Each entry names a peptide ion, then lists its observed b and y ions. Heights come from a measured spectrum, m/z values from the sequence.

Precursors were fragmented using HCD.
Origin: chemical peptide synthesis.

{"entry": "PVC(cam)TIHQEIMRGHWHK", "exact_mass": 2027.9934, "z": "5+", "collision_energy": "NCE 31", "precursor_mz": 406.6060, "peaks": [[147.113,100,"y1"],[197.128,72,"b2"],[235.629,16,"y3^2+"],[284.172,56,"y2"],[354.679,15,"b6^2+"],[357.159,47,"b3"],[458.207,44,"b4"],[470.251,25,"y3"],[476.240,58,"y7^2+"],[483.229,22,"b8^2+"],[486.911,72,"y11^3+"],[524.605,17,"y12^3+"],[532.782,21,"y8^2+"],[558.288,30,"y13^3+"],[597.303,38,"y9^2+"],[611.631,47,"y14^3+"],[661.333,36,"y10^2+"],[729.862,53,"y11^2+"]]}

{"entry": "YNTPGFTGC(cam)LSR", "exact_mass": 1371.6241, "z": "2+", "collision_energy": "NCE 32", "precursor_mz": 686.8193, "peaks": [[175.119,4,"y1"],[262.151,3,"y2"],[278.114,50,"b2"],[347.171,1,"y6^2+"],[379.161,11,"b3"],[420.705,1,"y7^2+"],[497.742,41,"y9^2+"],[535.266,3,"y4"],[548.266,11,"y10^2+"],[592.287,18,"y5"],[693.335,27,"y6"],[838.373,1,"b8"],[840.403,18,"y7"],[897.425,31,"y8"],[994.477,100,"y9"],[1095.525,11,"y10"],[1209.568,2,"y11"]]}

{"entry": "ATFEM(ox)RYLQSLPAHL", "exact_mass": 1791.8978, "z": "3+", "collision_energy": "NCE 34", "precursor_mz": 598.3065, "peaks": [[132.102,3,"y1"],[173.092,32,"b2"],[219.129,4,"y4^2+"],[269.161,96,"y2"],[275.671,1,"y5^2+"],[320.160,1,"b3"],[340.198,10,"y3"],[376.673,2,"b6^2+"],[383.216,1,"y7^2+"],[437.251,100,"y4"],[449.203,3,"b4"],[458.205,2,"b7^2+"],[514.747,1,"b8^2+"],[550.335,10,"y5"],[596.238,2,"b5"],[599.341,3,"y10^2+"],[637.367,20,"y6"],[672.858,9,"y11^2+"],[737.380,15,"y12^2+"],[752.340,3,"b6"],[765.425,6,"y7"],[810.914,12,"y13^2+"],[861.438,1,"y14^2+"],[878.509,3,"y8"],[915.403,4,"b7"],[1028.487,5,"b8"],[1243.578,1,"b10"],[1453.714,1,"b12"]]}

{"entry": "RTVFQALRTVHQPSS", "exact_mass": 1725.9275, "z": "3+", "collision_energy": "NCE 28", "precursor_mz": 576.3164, "peaks": [[106.050,2,"y1"],[193.082,5,"y2"],[290.135,52,"y3"],[418.193,3,"y4"],[456.238,1,"y8^2+"],[486.791,1,"b8^2+"],[537.314,1,"b9^2+"],[555.252,1,"y5"],[586.849,6,"b10^2+"],[655.378,42,"b11^2+"],[719.407,100,"b12^2+"]]}

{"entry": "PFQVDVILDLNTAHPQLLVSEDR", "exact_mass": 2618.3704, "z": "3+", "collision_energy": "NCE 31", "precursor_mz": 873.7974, "peaks": [[175.119,13,"y1"],[245.128,32,"b2"],[373.187,60,"b3"],[587.282,13,"b5"],[718.373,16,"y6"],[796.923,15,"y14^2+"],[854.437,29,"y15^2+"],[910.979,47,"y16^2+"],[967.521,74,"y17^2+"],[1017.055,27,"y18^2+"],[1056.568,100,"y9"],[1074.568,59,"y19^2+"],[1124.103,29,"y20^2+"],[1188.132,16,"y21^2+"],[1193.627,16,"y10"],[1264.664,15,"y11"]]}

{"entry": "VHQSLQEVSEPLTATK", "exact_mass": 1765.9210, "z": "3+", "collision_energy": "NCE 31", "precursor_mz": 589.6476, "peaks": [[147.113,21,"y1"],[237.135,11,"b2"],[248.160,7,"y2"],[315.695,27,"y6^2+"],[319.198,12,"y3"],[347.188,17,"b6^2+"],[365.193,11,"b3"],[411.709,21,"b7^2+"],[420.245,16,"y4"],[452.225,13,"b4"],[461.243,2,"b8^2+"],[504.759,4,"b9^2+"],[533.329,6,"y5"],[565.309,29,"b5"],[569.280,2,"b10^2+"],[630.382,100,"y6"],[693.368,33,"b6"],[724.873,4,"b13^2+"],[759.425,17,"y7"],[822.410,69,"b7"],[834.434,6,"y15^2+"],[846.457,95,"y8"],[921.479,9,"b8"],[945.525,17,"y9"],[1074.568,13,"y10"]]}

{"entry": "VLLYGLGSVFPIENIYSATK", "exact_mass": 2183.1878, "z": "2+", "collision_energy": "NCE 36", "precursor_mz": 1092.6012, "peaks": [[147.113,7,"y1"],[213.160,100,"b2"],[248.160,13,"y2"],[319.198,9,"y3"],[326.244,22,"b3"],[406.230,24,"y4"],[489.307,1,"b4"],[546.329,7,"b5"],[568.303,8,"y10^2+"],[569.293,32,"y5"],[659.413,2,"b6"],[682.377,11,"y6"],[796.420,12,"y7"],[925.463,10,"y8"],[1038.547,3,"y9"],[1135.599,28,"y10"],[1282.668,10,"y11"],[1381.736,2,"y12"],[1468.768,1,"y13"],[1525.790,2,"y14"]]}

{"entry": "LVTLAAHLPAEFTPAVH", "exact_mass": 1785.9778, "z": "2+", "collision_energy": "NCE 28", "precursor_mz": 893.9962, "peaks": [[156.077,100,"y1"],[213.160,7,"b2"],[255.145,26,"y2"],[314.207,14,"b3"],[326.182,3,"y3"],[423.235,77,"y4"],[427.292,4,"b4"],[498.329,10,"b5"],[524.283,11,"y5"],[541.287,1,"y10^2+"],[558.824,5,"b11^2+"],[569.366,14,"b6"],[609.817,8,"y11^2+"],[632.358,5,"b12^2+"],[645.336,4,"y12^2+"],[671.351,6,"y6"],[680.854,5,"y13^2+"],[682.882,13,"b13^2+"],[706.425,53,"b7"],[731.409,3,"b14^2+"],[737.396,5,"y14^2+"],[766.927,5,"b15^2+"],[787.920,17,"y15^2+"],[800.394,4,"y7"],[819.509,88,"b8"],[837.454,3,"y16^2+"],[871.431,4,"y8"],[916.561,1,"b9"],[968.484,99,"y9"],[987.599,4,"b10"],[1081.568,27,"y10"],[1116.641,12,"b11"],[1218.627,26,"y11"],[1263.710,11,"b12"],[1289.664,14,"y12"],[1360.701,9,"y13"],[1364.757,29,"b13"],[1532.847,12,"b15"],[1574.833,1,"y15"],[1631.916,22,"b16"]]}

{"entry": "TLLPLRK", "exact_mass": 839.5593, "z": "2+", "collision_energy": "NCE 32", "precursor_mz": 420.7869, "peaks": [[147.113,1,"y1"],[215.139,56,"b2"],[257.179,14,"y4^2+"],[303.214,2,"y2"],[313.721,8,"y5^2+"],[328.223,2,"b3"],[370.263,1,"y6^2+"],[416.298,4,"y3"],[513.351,100,"y4"],[626.435,54,"y5"],[739.519,3,"y6"]]}

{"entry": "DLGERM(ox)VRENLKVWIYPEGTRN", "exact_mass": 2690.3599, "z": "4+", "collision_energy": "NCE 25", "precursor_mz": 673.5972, "peaks": [[133.061,22,"y1"],[229.118,10,"b2"],[337.167,100,"y6^2+"],[418.698,45,"y7^2+"],[447.231,16,"y4"],[519.612,6,"b13^3+"],[551.769,3,"b9^2+"],[576.274,14,"y5"],[581.638,18,"b14^3+"],[619.333,39,"b15^3+"],[658.690,8,"y16^3+"],[665.333,72,"b11^2+"],[673.688,76,"b16^3+"],[729.380,19,"b12^2+"],[749.053,7,"b18^3+"],[778.914,26,"b13^2+"],[836.390,51,"y7"],[859.452,17,"y21^3+"],[871.954,13,"b14^2+"],[928.496,25,"b15^2+"],[949.474,12,"y8"],[1010.028,30,"b16^2+"]]}

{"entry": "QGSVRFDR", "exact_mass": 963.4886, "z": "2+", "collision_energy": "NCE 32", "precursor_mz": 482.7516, "peaks": [[175.119,100,"y1"],[290.146,9,"y2"],[338.182,8,"b6^2+"],[390.212,6,"y6^2+"],[437.214,26,"y3"],[675.357,16,"b6"],[790.384,64,"b7"]]}

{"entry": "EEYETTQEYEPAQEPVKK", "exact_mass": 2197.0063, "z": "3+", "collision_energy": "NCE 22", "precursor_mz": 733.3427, "peaks": [[147.113,2,"y1"],[259.092,26,"b2"],[275.208,2,"y2"],[364.719,1,"y6^2+"],[422.156,4,"b3"],[448.764,37,"y8^2+"],[471.329,6,"y4"],[513.285,7,"y9^2+"],[551.198,3,"b4"],[594.817,10,"y10^2+"],[600.372,2,"y5"],[652.246,1,"b5"],[659.338,16,"y11^2+"],[723.367,23,"y12^2+"],[753.294,1,"b6"],[773.891,54,"y13^2+"],[799.467,1,"y7"],[824.415,100,"y14^2+"],[881.352,1,"b7"],[888.936,47,"y15^2+"],[896.520,17,"y8"],[970.468,46,"y16^2+"],[1010.395,4,"b8"],[1025.563,2,"y9"],[1034.989,3,"y17^2+"],[1188.626,2,"y10"],[1317.668,1,"y11"]]}